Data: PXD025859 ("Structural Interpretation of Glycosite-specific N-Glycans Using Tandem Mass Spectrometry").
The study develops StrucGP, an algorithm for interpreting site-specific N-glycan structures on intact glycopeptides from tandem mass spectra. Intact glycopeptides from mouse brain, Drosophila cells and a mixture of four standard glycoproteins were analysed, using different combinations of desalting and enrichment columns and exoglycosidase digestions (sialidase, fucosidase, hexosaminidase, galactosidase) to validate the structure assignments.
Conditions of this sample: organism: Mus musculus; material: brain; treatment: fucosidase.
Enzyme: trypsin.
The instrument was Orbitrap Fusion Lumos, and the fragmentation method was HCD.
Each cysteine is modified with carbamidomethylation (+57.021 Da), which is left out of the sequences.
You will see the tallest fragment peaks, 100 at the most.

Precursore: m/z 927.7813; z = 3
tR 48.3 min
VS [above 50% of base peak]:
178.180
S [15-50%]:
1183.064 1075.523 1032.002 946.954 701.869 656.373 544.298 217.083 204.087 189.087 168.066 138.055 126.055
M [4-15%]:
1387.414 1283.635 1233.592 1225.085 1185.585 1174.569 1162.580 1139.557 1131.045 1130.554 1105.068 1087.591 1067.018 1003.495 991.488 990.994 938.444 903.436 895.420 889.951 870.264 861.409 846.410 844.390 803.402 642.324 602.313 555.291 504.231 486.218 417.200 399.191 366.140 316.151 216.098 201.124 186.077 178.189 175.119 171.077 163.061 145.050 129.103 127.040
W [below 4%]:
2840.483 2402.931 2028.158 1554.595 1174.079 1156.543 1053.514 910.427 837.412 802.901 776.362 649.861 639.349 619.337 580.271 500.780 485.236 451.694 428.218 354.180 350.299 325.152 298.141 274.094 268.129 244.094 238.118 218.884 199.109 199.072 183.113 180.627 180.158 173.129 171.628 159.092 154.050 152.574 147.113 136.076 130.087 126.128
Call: SEVTSQSGLSNSSDSLDSSTRPPSVTR [confident]
Modified residues: none; Formula: C110H185N35O49; Error: +5.8 ppm; Backbone bonds with an ion: 16 of 26; Observed mass: 2780.322 Da; Order not fixed by the main ion series: S1-E2, S13-D14, S15-D17, S19-R21, P22-T26
Fragment ions: y1 = 175.119; y6 = 656.373; y9²⁺ = 500.780; y10 = 1087.591; y10²⁺ = 544.298; y13²⁺ = 701.869; y15²⁺ = 802.901; y16²⁺ = 846.410; y17²⁺ = 903.436; y18²⁺ = 946.954; y19²⁺ = 1003.495; y20²⁺ = 1032.002; y21²⁺ = 1075.523; y22²⁺ = 1139.557; y23²⁺ = 1183.064; y24²⁺ = 1233.592; b2 = 217.083; b3 = 316.151; b4 = 417.200; b5 = 504.231; y6-NH3 = 639.349; y11-NH3 = 1185.585; y16-H2O²⁺ = 837.412; y18-NH3²⁺ = 938.444; y21-NH3²⁺ = 1067.018; y22-H2O²⁺ = 1130.554; y22-NH3²⁺ = 1131.045; y24-NH3²⁺ = 1225.085; b2-H2O = 199.072; b3-H2O = 298.141; b4-H2O = 399.191; b5-H2O = 486.218; a2 = 189.087; int(VT-CO) = 173.129; int(VT-H2O) = 183.113; int(VT) = 201.124; int(SQ) = 216.098